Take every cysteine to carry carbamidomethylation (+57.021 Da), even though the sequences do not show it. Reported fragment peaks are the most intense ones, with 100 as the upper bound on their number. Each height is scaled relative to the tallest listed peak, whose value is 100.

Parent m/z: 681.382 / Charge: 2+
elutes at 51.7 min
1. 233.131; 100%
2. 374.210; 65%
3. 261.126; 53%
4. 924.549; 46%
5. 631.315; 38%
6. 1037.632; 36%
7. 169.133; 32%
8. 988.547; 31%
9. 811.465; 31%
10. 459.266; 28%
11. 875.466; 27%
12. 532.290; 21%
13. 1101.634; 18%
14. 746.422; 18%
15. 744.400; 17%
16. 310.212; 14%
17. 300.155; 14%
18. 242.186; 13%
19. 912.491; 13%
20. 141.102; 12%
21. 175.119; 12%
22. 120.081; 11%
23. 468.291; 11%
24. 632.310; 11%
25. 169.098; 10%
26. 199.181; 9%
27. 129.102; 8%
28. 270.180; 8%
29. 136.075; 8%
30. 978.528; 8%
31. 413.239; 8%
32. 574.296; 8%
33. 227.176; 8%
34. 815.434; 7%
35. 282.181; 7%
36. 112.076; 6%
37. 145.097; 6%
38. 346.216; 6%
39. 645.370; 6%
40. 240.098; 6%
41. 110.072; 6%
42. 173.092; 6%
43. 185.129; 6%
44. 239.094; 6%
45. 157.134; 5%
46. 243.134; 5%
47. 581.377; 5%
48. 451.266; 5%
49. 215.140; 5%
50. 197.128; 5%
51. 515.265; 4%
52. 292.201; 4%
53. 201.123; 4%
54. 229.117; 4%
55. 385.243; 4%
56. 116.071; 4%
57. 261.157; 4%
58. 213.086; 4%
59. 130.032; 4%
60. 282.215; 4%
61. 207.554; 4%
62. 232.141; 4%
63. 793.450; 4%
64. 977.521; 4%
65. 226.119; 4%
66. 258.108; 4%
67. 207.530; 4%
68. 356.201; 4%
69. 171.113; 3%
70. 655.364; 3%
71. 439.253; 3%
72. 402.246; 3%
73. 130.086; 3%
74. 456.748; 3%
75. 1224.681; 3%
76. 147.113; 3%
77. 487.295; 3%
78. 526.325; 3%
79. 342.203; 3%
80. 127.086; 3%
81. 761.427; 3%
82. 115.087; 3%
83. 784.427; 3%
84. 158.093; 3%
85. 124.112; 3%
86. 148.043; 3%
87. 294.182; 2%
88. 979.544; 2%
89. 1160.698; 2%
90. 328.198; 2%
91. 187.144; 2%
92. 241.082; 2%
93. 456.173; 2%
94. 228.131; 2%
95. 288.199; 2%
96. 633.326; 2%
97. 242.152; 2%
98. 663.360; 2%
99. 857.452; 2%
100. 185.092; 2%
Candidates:
  M[Oxidation]IIIETLPM[Oxidation]LR, 99%
Modified residues: oxidation on M1 and oxidation on M9
Elemental formula: C60H108N14O17S2
Calculated monoisotopic mass: 1360.7458 Da
Cleavages seen: 8 of 10
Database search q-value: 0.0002
Observed mass: 1360.749 Da
Stretches of unproven order: M1-I2, P8-M9
Fragment matches:
m/z 158.093: y1-NH3
m/z 175.119: y1
m/z 197.128: b2-CH4SO
m/z 233.131: a2
m/z 261.126: b2
m/z 288.199: y2
m/z 310.212: b3-CH4SO
m/z 346.216: a3
m/z 356.201: b3-H2O
m/z 374.210: b3
m/z 468.291: y4-CH4SO
m/z 487.295: b4
m/z 515.265: y4-NH3
m/z 532.290: y4
m/z 581.377: y5-CH4SO
m/z 645.370: y5
m/z 746.422: y6
m/z 811.465: y7-CH4SO
m/z 857.452: y7-H2O
m/z 875.466: y7
m/z 924.549: y8-CH4SO
m/z 988.547: y8
m/z 1037.632: y9-CH4SO
m/z 1101.634: y9

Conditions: Proteins were subjected to digestion with trypsin. The peptide ions were fragmented by HCD; the mass spectrometer was Q Exactive.